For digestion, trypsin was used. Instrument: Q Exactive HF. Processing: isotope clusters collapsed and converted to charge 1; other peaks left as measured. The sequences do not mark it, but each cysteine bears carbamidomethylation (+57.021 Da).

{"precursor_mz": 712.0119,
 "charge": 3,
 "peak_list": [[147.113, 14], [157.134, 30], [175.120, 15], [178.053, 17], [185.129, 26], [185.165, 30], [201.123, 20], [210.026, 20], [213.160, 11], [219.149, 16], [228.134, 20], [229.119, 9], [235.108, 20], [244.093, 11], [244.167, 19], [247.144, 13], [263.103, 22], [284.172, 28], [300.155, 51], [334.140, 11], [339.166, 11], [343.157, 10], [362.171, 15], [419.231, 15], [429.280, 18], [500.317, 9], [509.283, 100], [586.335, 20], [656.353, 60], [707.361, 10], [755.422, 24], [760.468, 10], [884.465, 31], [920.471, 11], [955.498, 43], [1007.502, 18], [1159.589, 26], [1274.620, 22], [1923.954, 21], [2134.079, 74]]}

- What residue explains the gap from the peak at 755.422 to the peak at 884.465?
  The step is 129.043; glutamate (E) has residue mass 129.043 and matches it.

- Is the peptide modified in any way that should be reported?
  No modification to report.

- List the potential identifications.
  LADFVENADGFAEVFPQHK, 99%

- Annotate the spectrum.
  {"y1": 147.113, "a2": 157.134, "b2": 185.129, "int VE-CO": 201.123, "int FV-CO": 219.149, "int VE": 229.119, "int DF-CO": 235.108, "int EN": 244.093, "int FV": 247.144, "int DF": 263.103, "y2": 284.172, "b3": 300.155, "int ADF": 334.140, "int DFV": 362.171, "y4": 509.283, "y5": 656.353, "y6": 755.422, "y7": 884.465, "y8": 955.498, "y10": 1159.589, "y11": 1274.620}

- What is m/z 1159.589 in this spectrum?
  m/z 1159.589, ion y10, the last 10 residues (GFAEVFPQHK), charge 1+.

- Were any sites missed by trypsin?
  There are none.